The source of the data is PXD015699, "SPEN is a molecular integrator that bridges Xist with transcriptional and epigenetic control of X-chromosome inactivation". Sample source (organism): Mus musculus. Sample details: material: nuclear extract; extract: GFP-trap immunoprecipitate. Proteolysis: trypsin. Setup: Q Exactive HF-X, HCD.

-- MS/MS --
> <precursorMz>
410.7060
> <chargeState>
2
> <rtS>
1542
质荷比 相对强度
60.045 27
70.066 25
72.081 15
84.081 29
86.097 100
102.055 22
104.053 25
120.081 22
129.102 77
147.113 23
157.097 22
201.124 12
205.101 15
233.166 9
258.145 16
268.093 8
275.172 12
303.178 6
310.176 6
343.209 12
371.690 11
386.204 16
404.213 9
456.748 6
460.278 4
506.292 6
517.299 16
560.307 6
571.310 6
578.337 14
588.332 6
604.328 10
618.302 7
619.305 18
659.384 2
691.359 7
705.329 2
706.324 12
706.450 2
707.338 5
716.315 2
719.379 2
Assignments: y1 = 147.11, y2 = 275.17, y3 = 404.21, y4 = 517.30, y5 = 604.33, y6 = 691.36, y1-H2O = 129.10, y2-NH3 = 258.15, y3-H2O = 386.20, a1 = 102.06, imm(S) = 60.05, imm(K-NH3) = 84.08, imm(L/I) = 86.10
Likeliest peptide: [Acetyl]-SSSIEQK [0.99]
Mods: acetylation on the N-terminus
Formula: C33H57N9O15
Monoisotopic mass: 819.3974 Da
Matched intensity: 56%
Cleavages seen: 6 of 6
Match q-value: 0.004
Protein match: PHD finger protein 6 (Phf6, Q9D4J7)
Neutral mass: 819.397 Da
Stretches of unproven order: none